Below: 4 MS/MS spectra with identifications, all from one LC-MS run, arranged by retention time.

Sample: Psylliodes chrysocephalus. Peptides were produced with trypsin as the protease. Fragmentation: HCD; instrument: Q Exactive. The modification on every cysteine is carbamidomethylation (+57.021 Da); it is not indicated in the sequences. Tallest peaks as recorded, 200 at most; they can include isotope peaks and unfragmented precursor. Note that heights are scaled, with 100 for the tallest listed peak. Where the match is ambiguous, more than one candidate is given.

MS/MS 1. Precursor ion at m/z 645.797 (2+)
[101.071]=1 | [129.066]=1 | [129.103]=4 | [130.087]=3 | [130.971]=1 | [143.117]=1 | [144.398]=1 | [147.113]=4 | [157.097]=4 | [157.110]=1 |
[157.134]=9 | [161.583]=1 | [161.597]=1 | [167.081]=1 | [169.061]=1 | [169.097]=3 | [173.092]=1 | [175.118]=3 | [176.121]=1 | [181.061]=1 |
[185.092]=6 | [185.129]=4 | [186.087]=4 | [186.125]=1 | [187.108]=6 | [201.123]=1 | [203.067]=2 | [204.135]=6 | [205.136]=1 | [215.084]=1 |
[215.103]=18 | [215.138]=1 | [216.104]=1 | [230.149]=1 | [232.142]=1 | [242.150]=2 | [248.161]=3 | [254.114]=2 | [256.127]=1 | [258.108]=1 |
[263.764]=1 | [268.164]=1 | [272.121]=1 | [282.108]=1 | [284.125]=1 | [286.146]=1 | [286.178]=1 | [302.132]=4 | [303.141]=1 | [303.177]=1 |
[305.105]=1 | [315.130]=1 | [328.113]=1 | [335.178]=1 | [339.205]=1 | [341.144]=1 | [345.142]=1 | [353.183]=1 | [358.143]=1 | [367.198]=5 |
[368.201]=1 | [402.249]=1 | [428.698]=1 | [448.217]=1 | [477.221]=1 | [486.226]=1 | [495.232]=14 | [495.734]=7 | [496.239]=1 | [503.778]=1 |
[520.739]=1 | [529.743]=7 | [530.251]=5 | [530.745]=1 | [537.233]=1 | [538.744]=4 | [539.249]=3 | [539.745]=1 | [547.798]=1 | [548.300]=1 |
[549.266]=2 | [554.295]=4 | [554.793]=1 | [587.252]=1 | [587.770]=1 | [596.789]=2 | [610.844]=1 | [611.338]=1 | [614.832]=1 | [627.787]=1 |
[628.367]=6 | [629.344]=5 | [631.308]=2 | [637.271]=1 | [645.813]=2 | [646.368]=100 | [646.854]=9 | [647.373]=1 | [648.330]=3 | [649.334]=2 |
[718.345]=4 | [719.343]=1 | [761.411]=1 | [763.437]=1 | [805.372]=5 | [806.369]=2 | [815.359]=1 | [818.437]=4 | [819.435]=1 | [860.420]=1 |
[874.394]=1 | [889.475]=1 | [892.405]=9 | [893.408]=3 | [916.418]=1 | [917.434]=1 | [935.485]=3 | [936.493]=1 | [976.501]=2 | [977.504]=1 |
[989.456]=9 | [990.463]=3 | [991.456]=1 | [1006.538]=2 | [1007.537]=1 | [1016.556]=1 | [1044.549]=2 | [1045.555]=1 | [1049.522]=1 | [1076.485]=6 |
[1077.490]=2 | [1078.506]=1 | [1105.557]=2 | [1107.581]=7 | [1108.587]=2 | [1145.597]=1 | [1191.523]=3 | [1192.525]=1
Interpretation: VDSPSSSTYYGK
Reliability: firm, 99%
Mods: none | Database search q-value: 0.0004
Ion assignments:
b2: 215.10
y9++: 495.23
y8: 892.41
y9: 989.46
y10-H2O++: 529.74
y9++ iso1: 495.73
y10: 1076.49
internal SP: 185.09
a2: 187.11
y2: 204.14
y3: 367.20
y7: 805.37
y1: 147.11
y1-H2O: 129.10
b3: 302.13
internal SP-CO: 157.10
y6: 718.35
y10++: 538.74
y9 iso1: 990.46
y8 iso1: 893.41
y11: 1191.52
y10++ iso1: 539.25
y1-NH3: 130.09
y10 iso1: 1077.49
y5: 631.31
internal DS: 203.07
y7 iso1: 806.37
y11-H2O++: 587.25
y9++ iso2: 496.24
y11 iso1: 1192.53
b3-H2O: 284.13
y8-H2O: 874.39
y2-H2O: 186.13
b2 iso1: 216.10
y6 iso1: 719.34
internal SP-H2O: 167.08
y2 iso1: 205.14
y3 iso1: 368.20
Apparently also in the isolation window: GQESAGIVTSEGR, charge 2, m/z 645.82; its peaks: y1 175.12, b2 186.09, y2 232.14, b3 315.13, y4 448.22, y5 549.27, y6 648.33, y7 761.41, y8 818.44, y9 889.48, y10 976.50

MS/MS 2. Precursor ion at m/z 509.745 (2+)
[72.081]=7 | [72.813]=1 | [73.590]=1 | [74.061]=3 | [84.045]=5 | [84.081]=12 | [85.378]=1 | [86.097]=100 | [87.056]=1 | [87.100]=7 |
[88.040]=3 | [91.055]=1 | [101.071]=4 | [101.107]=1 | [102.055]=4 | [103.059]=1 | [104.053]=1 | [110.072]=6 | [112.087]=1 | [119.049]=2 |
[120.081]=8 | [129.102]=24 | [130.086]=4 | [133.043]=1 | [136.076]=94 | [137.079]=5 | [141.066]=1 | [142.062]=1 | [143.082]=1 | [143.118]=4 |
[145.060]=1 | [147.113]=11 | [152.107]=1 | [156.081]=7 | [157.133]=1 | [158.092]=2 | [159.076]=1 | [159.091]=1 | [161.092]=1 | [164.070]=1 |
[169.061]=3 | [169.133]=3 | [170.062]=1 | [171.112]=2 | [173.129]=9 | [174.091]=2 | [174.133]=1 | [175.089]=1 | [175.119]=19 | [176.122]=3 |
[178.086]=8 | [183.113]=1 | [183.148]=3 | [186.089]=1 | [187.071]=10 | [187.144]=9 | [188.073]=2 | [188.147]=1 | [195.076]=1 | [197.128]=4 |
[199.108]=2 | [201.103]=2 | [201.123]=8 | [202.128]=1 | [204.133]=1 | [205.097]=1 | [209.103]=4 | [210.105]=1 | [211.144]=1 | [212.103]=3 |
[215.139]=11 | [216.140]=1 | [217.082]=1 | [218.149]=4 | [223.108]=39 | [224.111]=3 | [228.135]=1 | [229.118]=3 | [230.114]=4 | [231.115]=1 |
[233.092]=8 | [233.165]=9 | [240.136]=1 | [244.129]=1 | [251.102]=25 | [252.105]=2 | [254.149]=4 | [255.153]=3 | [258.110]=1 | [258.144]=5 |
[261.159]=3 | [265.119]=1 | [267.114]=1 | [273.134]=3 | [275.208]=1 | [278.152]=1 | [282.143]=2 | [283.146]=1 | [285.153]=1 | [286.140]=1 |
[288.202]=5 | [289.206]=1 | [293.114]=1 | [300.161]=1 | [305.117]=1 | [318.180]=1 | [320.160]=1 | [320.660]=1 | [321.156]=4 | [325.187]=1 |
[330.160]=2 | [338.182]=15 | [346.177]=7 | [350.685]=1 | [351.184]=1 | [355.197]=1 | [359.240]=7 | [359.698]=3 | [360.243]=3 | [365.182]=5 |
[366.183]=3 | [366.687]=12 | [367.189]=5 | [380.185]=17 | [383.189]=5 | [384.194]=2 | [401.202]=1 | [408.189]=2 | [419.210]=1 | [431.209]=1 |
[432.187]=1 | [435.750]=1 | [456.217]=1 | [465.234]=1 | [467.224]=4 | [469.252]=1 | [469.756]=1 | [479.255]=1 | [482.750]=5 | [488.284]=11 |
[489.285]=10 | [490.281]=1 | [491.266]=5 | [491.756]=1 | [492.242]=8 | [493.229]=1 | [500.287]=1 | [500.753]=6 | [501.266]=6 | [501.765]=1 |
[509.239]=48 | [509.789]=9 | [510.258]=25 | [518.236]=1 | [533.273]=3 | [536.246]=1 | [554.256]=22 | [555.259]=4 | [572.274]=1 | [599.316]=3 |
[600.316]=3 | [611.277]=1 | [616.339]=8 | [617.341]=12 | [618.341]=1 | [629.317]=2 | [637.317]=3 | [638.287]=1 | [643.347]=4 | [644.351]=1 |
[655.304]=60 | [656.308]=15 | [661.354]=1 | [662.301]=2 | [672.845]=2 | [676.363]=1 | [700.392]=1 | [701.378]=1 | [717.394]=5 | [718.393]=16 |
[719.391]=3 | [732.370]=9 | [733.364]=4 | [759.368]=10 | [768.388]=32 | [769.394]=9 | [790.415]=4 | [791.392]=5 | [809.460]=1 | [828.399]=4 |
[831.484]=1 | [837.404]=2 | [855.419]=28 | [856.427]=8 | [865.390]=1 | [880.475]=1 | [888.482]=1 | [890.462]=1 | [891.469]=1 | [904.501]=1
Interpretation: YSITSEYR
Reliability: firm, 99%
Mods: none | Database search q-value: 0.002
Ion assignments:
L/I immonium: 86.10
Y immonium: 136.08
y5: 655.30
a2: 223.11
y6: 768.39
y7: 855.42
b2: 251.10
y4: 554.26
y1: 175.12
y5 iso1: 656.31
y2: 338.18
internal IT: 215.14
y6 iso1: 769.39
internal IT-CO: 187.14
internal SI-CO: 173.13
y7 iso1: 856.43
b2-H2O: 233.09
internal SI: 201.12
b3-H2O: 346.18
L/I immonium iso1: 87.10
Y immonium iso1: 137.08
E-H2O immonium: 84.05
E immonium: 102.06
y4 iso1: 555.26
y3: 467.22
internal IT-H2O: 197.13
y2-NH3: 321.16
T immonium: 74.06
a2 iso1: 224.11
y1 iso1: 176.12
y1-NH3: 158.09
b2 iso1: 252.11
y7-H2O: 837.40
internal IT iso1: 216.14
internal SI-H2O: 183.11
internal SI iso1: 202.13
y4-H2O: 536.25
y7-H2O++: 419.21
internal EY: 293.11
internal SE: 217.08
internal EY-CO: 265.12
R-NH3 immonium: 112.09
internal IT-CO iso1: 188.15
E immonium iso1: 103.06
internal SI-CO iso1: 174.13
b4: 465.23
Apparently also in the isolation window: EGLTQEALR, charge 2, m/z 508.77; its peaks: b2 187.07, y2 288.20, y3 359.24, b4 401.20, y4 488.28, y5 616.34

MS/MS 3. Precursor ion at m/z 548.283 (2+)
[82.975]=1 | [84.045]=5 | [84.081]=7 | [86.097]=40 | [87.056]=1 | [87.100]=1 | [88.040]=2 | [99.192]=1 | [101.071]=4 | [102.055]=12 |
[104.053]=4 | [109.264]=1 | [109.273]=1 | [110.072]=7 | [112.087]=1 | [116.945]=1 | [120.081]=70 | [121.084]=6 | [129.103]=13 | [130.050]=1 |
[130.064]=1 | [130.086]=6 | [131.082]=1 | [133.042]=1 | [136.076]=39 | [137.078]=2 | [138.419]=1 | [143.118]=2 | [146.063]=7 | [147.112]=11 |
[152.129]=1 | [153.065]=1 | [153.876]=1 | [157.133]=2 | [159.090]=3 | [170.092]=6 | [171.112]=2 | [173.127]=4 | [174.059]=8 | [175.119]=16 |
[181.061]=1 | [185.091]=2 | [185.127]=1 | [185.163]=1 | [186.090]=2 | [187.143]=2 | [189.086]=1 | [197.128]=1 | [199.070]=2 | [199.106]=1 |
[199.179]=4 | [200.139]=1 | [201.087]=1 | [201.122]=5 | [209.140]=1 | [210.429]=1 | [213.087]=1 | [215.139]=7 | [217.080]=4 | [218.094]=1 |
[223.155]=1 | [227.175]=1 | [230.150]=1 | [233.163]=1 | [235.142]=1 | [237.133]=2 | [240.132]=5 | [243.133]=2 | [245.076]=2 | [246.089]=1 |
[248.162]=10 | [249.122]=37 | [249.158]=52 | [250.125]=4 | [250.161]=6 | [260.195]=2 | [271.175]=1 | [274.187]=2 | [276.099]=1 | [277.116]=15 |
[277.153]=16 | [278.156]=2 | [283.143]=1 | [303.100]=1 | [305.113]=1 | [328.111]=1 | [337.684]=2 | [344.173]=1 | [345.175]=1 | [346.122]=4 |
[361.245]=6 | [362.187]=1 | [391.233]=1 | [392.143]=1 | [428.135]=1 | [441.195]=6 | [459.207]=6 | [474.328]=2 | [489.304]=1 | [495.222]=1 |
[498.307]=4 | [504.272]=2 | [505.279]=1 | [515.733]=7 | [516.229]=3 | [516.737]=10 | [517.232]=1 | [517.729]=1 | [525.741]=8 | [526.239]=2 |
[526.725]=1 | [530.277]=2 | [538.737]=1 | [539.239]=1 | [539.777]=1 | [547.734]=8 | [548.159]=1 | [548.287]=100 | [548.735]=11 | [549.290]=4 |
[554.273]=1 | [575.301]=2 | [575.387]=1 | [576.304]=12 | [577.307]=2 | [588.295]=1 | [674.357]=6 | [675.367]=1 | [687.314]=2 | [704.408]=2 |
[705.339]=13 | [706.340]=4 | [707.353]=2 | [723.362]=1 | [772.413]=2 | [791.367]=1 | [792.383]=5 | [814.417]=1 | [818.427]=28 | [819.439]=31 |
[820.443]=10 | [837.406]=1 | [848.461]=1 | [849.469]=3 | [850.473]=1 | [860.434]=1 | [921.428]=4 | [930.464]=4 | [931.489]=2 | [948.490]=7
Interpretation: FEDETLITK
Reliability: firm, 99%
Mods: none | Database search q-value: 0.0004
Ion assignments:
F immonium: 120.08
L/I immonium: 86.10
a2: 249.12
y7: 819.44
b2: 277.12
y1-H2O: 129.10
E immonium: 102.06
y1: 147.11
y2: 248.16
y7 iso1: 820.44
y8: 948.49
K-NH3 immonium: 84.08
internal DETL: 459.21
y3: 361.25
y1-NH3: 130.09
F immonium iso1: 121.08
E-H2O immonium: 84.05
internal DET: 346.12
a2 iso1: 250.13
y8-H2O: 930.46
y6: 704.41
D immonium: 88.04
y4: 474.33
y5: 575.39
internal DET-H2O: 328.11
L/I immonium iso1: 87.10
b3: 392.14
y2-H2O: 230.15
precursor-NH3++: 539.78

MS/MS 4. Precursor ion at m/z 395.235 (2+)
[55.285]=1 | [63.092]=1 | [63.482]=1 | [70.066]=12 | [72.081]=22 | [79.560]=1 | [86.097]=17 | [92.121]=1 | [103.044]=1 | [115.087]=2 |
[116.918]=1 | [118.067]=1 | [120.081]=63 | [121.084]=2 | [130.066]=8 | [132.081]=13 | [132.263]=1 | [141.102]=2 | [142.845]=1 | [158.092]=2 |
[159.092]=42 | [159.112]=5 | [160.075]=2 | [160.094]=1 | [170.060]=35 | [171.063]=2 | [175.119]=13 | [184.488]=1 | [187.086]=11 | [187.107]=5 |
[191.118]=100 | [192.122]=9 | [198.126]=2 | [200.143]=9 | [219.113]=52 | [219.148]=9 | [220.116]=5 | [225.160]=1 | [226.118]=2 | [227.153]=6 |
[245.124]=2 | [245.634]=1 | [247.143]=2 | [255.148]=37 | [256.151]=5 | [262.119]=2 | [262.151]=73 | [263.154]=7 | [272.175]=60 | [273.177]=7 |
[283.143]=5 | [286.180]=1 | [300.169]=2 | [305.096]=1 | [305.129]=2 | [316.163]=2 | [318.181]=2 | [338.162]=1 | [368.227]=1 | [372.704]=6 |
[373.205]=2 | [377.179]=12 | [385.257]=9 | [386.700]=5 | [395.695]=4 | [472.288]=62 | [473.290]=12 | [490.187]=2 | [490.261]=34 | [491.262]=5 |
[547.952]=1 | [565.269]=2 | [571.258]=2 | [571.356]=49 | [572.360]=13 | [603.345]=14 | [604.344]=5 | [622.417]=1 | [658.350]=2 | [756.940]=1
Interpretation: AFVSLPR
Reliability: firm, 98%
Mods: none | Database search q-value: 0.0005
Ion assignments:
a2: 191.12
F immonium: 120.08
y4: 472.29
y2: 272.18
b2: 219.11
y5: 571.36
y2-NH3: 255.15
V immonium: 72.08
L/I immonium: 86.10
y1: 175.12
y5 iso1: 572.36
P immonium: 70.07
y4 iso1: 473.29
a2 iso1: 192.12
y3: 385.26
internal FV-CO: 219.15
y2 iso1: 273.18
b2 iso1: 220.12
internal VS-CO: 159.11
internal VS: 187.11
y2-NH3 iso1: 256.15
b3-H2O: 300.17
internal FV: 247.14
b3: 318.18
y1-NH3: 158.09
F immonium iso1: 121.08
y5++: 286.18
y3-NH3: 368.23